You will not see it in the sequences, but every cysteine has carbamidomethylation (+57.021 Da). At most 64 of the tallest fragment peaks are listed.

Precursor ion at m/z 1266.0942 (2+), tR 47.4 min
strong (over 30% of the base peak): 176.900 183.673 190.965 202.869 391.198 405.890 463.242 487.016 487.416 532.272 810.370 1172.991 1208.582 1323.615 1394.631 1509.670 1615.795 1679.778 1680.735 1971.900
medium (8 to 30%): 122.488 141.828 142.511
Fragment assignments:
b3: 391.198
y4: 532.272
y6: 810.370
b11: 1208.582
b12: 1323.615
y12: 1394.631
y13: 1509.670
y15: 1679.778
Top hit: LYNAVQYGIDAN[Deamidated]GLIDYDEVER
Estimated confidence: 90%
Modified residues: deamidation on N12
Backbone bonds with an ion: 8 of 21
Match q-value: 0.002
Precursor neutral mass: 2530.174 Da

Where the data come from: The proteins were cleaved with trypsin. Setup: LTQ Orbitrap Elite, HCD.